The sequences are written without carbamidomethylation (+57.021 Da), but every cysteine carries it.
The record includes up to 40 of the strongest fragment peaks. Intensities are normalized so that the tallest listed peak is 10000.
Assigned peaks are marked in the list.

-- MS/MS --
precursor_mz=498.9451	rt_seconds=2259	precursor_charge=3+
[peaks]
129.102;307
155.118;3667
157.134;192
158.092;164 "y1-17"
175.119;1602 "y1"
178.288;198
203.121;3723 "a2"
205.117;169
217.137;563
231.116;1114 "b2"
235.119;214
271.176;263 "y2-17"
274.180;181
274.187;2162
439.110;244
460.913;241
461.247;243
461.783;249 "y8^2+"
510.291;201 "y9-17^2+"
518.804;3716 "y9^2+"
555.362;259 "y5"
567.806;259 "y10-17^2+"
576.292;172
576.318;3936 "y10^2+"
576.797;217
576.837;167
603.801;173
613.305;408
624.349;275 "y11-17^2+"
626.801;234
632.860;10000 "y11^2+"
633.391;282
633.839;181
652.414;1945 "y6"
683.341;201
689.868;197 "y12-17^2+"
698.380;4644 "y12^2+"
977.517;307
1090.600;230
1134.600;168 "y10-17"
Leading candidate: VMIDNNRPPAVLR (99%)
Modified residues: none
Elemental formula: C64H111N21O18S
Monoisotopic mass: 1493.8137 Da
Precursor error: -0.1 ppm
Share of listed intensity explained: 75%
Bond coverage: 8 of 12
Protein match: Fructose-bisphosphate aldolase class 1 (fbaB, P0A991)
Precursor neutral mass: 1493.813 Da

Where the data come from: Species: Escherichia coli. The study develops and validates false-discovery-rate estimation for protein-protein interactions identified by crosslinking mass spectrometry in E. coli. In this dataset, complexes affinity-purified from E. coli K12 strains with endogenously SPA-tagged RpoB, NusG or YacL were crosslinked with the photoactivatable crosslinker sulfo-SDA. Crosslinked peptides were separated by size exclusion and acquired per fraction in duplicate injections to map the binding site of YacL on RNA polymerase. The proteins were cleaved with trypsin. Acquisition instrument: Orbitrap Fusion Lumos.